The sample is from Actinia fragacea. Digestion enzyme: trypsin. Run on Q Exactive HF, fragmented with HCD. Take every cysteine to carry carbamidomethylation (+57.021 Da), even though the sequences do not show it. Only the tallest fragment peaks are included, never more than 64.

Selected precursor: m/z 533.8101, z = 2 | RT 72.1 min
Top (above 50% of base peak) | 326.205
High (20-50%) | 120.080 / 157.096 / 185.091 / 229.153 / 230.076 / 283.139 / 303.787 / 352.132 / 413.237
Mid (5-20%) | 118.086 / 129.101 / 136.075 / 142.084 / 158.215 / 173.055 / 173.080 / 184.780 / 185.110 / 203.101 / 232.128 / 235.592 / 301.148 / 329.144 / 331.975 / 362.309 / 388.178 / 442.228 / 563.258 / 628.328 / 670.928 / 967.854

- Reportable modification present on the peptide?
  No modifications to list.

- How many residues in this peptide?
  The peptide has 11 residues.

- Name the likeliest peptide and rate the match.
  GDGVILVSPPL (prob. 99%)

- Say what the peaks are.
  173.055 (b2), 229.153 (y2), 230.076 (b3), 301.148 (a4), 326.205 (y3), 329.144 (b4), 413.237 (y4), 442.228 (b5)

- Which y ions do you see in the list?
  y2, y3 and y4.

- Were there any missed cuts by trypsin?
  There are none.

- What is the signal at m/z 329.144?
  m/z 329.144 corresponds to b4, i.e. the first 4 residues (GDGV), charge 1+.